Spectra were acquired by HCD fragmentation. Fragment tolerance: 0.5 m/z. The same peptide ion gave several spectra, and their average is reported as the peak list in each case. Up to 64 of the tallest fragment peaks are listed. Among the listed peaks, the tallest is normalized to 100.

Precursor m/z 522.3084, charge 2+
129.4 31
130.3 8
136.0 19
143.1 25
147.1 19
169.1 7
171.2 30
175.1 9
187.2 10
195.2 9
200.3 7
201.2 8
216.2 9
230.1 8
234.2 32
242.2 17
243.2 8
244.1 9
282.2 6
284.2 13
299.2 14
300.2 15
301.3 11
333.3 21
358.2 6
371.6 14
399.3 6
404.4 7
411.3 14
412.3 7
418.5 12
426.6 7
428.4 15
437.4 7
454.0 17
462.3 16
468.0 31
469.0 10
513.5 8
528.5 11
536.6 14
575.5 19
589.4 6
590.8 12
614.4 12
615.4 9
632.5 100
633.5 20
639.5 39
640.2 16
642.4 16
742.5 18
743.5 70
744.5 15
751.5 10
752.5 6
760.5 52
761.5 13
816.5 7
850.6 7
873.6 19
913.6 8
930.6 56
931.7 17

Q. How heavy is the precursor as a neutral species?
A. First m/z − 1.00728, then × 2: 1042.602 Da.

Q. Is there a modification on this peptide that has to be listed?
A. No, none.

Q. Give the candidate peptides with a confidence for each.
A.
1. LGIQGLEVSK (confidence 99%)

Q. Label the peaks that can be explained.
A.
143.1	a2
147.1	y1
171.2	b2
216.2	y2-H2O
234.2	y2
284.2	b3
333.3	y3
412.3	b4
437.4	y8++
462.3	y4
513.5	prec-H2O++
575.5	y5
614.4	y6-H2O
632.5	y6
633.5	y6 isotope
742.5	y7-H2O
743.5	y7-NH3
744.5	y7-NH3 isotope
760.5	y7
761.5	y7 isotope
873.6	y8
913.6	y9-NH3
930.6	y9
931.7	y9 isotope

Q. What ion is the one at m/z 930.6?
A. m/z 930.6 corresponds to y9, i.e. the last 9 residues (GIQGLEVSK), charge 1+.

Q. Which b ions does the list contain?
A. b2, b3 and b4.

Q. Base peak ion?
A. Assignment for m/z 632.5: y6, i.e. the last 6 residues (GLEVSK), charge 1+.

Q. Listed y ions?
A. y1, y2, y3, y4, y5, y6, y7, y8 and y9.